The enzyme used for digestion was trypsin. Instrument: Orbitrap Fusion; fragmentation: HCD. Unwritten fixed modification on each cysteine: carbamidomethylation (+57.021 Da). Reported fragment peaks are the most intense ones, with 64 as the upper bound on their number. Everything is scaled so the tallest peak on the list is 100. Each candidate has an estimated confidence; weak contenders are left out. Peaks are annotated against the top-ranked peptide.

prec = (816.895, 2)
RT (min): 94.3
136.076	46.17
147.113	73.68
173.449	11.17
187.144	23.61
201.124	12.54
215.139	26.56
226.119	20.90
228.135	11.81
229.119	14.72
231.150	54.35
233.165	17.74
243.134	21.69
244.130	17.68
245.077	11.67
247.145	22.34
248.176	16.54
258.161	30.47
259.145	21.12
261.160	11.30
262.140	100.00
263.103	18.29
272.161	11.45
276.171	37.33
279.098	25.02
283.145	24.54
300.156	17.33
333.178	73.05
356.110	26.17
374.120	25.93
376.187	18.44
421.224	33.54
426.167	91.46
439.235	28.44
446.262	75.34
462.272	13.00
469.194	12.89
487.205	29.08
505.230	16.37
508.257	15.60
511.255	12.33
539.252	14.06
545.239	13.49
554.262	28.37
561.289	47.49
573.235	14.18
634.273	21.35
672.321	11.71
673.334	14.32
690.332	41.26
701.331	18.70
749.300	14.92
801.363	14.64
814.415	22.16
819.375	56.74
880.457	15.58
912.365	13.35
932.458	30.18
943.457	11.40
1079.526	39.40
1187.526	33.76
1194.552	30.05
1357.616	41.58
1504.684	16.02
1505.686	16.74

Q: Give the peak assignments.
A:
- 147.113: y1
- 262.140: y2
- 333.178: y3
- 446.262: y4
- 561.289: y5
- 690.332: y6
- 819.375: y7
- 932.458: y8
- 1079.526: y9
- 1194.552: y10
- 1357.616: y11
- 1504.684: y12
- 276.171: b2
- 439.235: b3
- 554.262: b4
- 701.331: b5
- 814.415: b6
- 943.457: b7
- 1187.526: b9
- 244.130: y2-18
- 672.321: y6-18
- 801.363: y7-18
- 258.161: b2-18
- 259.145: b2-17
- 421.224: b3-18
- 248.176: a2
- 673.334: a5
- 201.124: internal DL-28
- 215.139: internal IE-28
- 229.119: internal DL
- 233.165: internal FI-28
- 243.134: internal IE
- 245.077: internal ED
- 261.160: internal FI
- 263.103: internal DF
- 279.098: internal YD
- 300.156: internal DLA
- 356.110: internal EED-18
- 374.120: internal EED
- 376.187: internal DFI
- 426.167: internal FYD
- 487.205: internal IEED
- 505.230: internal DFIE
- 539.252: internal YDFI
- 573.235: internal FYDF
- 136.076: imm(Y)
- 1505.686: y12 iso1

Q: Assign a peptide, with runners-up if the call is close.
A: KFYDFIEEDLADK (prob. 99%)

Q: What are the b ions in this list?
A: b2, b3, b4, b5, b6, b7 and b9.

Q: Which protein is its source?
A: Molybdate ABC transporter substrate-binding protein (HMPREF0397_0574, D5RBI9), residues 213 to 225.

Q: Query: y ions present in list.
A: y1, y2, y3, y4, y5, y6, y7, y8, y9, y10, y11 and y12.